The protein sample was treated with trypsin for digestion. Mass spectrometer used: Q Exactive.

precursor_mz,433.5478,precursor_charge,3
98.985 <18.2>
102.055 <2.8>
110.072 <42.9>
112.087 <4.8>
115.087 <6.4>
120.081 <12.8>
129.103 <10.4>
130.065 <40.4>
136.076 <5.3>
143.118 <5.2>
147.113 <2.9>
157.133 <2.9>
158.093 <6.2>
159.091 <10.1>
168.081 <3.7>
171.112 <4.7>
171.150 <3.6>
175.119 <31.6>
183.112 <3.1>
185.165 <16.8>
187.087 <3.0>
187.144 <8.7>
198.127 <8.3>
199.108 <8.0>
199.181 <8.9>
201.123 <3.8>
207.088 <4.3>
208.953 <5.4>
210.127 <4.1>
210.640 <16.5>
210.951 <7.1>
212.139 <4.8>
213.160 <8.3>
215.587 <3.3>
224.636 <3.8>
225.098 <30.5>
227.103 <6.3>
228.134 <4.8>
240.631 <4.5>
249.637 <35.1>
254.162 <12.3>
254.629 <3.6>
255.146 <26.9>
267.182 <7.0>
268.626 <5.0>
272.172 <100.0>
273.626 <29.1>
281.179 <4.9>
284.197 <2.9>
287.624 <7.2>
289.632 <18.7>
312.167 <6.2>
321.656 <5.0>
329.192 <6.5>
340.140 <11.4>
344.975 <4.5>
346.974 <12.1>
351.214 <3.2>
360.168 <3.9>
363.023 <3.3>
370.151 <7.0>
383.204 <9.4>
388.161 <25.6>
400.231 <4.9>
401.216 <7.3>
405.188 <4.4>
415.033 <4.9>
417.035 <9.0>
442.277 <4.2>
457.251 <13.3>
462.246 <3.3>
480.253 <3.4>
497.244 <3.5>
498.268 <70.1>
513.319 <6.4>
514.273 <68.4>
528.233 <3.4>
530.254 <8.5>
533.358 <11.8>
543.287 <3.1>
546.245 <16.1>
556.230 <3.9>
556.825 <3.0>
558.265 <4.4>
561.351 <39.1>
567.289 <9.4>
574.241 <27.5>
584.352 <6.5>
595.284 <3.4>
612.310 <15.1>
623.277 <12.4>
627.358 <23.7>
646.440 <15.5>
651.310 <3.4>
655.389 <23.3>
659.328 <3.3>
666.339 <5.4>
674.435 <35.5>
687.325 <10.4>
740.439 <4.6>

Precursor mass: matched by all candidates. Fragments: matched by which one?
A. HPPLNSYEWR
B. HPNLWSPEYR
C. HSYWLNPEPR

Result: C, HSYWLNPEPR.

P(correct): 99%
Explained peaks:
- 102.055: immonium E
- 110.072: immonium H
- 112.087: immonium R-NH3
- 136.076: immonium Y
- 158.093: y1-NH3
- 159.091: immonium W
- 175.119: y1
- 199.108: int PE-CO
- 207.088: b2-H2O
- 225.098: b2
- 227.103: int PE
- 228.134: int LN
- 240.631: y4-H2O 2+
- 249.637: y4 2+
- 254.162: y2-H2O
- 255.146: y2-NH3
- 272.172: y2
- 287.624: b4 2+
- 360.168: a3
- 370.151: b3-H2O
- 383.204: y3-H2O
- 388.161: b3
- 401.216: y3
- 480.253: y4-H2O
- 498.268: y4
- 546.245: a4
- 556.230: b4-H2O
- 574.241: b4
- 595.284: y5-NH3
- 612.310: y5
- 659.328: a5
- 687.325: b5